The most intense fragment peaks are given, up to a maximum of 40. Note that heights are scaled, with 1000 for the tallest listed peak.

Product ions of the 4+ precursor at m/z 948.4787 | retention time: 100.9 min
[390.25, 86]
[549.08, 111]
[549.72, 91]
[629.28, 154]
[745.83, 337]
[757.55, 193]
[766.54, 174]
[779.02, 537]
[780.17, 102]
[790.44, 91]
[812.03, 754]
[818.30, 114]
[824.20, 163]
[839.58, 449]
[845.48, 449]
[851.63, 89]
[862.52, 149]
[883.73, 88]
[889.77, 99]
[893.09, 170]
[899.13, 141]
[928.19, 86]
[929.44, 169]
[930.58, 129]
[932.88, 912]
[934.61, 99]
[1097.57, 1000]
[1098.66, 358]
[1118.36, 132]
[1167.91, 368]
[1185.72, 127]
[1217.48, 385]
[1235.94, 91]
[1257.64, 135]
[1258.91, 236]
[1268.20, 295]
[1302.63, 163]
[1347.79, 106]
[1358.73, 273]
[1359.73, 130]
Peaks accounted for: y3+ (390.25); y6+ (766.54); y7+ (929.44); y9+ (1097.57); y10+ (1257.64); y10++ (629.28); y11+ (1358.73); b7+ (1235.94); b16++ (1118.36); b16+++ (745.83); b17++ (1167.91); b18++ (1217.48); b18+++ (812.03); b20++ (1347.79); b20+++ (899.13); b19-H2O++ (1258.91); b17+++ or y13++ (779.02); b3-H2O+ or b19+++ (845.48); y7+ isotope (930.58); y9+ isotope (1098.66); y11+ isotope (1359.73)
Interpretation: (tmt)-M(ox)K(tmt)ETAEAYLGRPVENAVVTC(cam)PAYFNDSQR, 90%
PTMs: a TMT 6/10/11-plex tag on the N-terminus, oxidation on M1, a TMT 6/10/11-plex tag on K2 and carbamidomethylation on C20 | Molecular formula: C159[13C]8H262N42[15N]2O52S2 | Theoretical neutral mass: 3789.8860 Da | Cleavages seen: 9 of 28 | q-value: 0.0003 | Observed mass: 3789.886 Da | Order not fixed by the main ion series: M1-A7, Y8-A16, P21-A22, F24-D26, S27-R29

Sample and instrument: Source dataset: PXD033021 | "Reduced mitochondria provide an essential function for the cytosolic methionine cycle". The biological material was derived from Paratrimastix pyriformis. Enzyme: trypsin. Spectra were acquired by CID fragmentation; the instrument was Orbitrap Fusion. Low-resolution MS/MS; allow 0.5 m/z on fragment masses.